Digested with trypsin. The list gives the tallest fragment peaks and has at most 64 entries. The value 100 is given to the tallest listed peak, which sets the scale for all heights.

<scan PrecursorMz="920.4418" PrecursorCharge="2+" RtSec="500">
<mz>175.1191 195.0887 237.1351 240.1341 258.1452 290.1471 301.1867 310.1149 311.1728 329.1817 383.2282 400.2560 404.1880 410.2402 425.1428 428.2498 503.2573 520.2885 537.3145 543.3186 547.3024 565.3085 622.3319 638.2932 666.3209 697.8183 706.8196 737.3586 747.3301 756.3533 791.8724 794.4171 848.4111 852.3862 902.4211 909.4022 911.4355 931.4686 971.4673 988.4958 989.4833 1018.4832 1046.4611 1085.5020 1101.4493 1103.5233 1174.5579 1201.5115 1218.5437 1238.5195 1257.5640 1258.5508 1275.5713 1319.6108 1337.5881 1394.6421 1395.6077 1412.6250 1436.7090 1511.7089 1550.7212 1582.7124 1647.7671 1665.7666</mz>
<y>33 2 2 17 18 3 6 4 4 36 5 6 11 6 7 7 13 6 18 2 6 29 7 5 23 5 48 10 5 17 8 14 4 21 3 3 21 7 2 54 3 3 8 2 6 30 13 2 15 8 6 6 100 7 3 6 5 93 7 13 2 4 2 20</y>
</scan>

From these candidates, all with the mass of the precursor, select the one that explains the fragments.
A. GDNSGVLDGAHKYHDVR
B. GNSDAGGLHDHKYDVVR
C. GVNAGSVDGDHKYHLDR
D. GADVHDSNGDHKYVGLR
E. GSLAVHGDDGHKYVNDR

Answer: E, GSLAVHGDDGHKYVNDR.

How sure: firm, 99%
Peak identities: y1 at 175.1191, int HG at 195.0887, int VH at 237.1351, b3-18 at 240.1341, b3 at 258.1452, y2 at 290.1471, a4 at 301.1867, int HGD at 310.1149, b4-18 at 311.1728, b4 at 329.1817, a5 at 400.2560, y3 at 404.1880, b5-18 at 410.2402, int HGDD at 425.1428, b5 at 428.2498, y4 at 503.2573, a6 at 537.3145, b6-18 at 547.3024, b6 at 565.3085, b7 at 622.3319, y11^2 at 638.2932, y5 at 666.3209, y12-18^2 at 697.8183, y12^2 at 706.8196, b8 at 737.3586, y13^2 at 756.3533, y14^2 at 791.8724, y6 at 794.4171, y15^2 at 848.4111, b9 at 852.3862, b10 at 909.4022, p-18^2 at 911.4355, y7 at 931.4686, y8-17 at 971.4673, y8 at 988.4958, b11 at 1046.4611, y9-18 at 1085.5020, y9 at 1103.5233, b12 at 1174.5579, y10-17 at 1201.5115, y10 at 1218.5437, y11-18 at 1257.5640, y11-17 at 1258.5508, y11 at 1275.5713, b13-18 at 1319.6108, y12-17 at 1395.6077, y12 at 1412.6250, y13 at 1511.7089, b15 at 1550.7212, b16-18 at 1647.7671, b16 at 1665.7666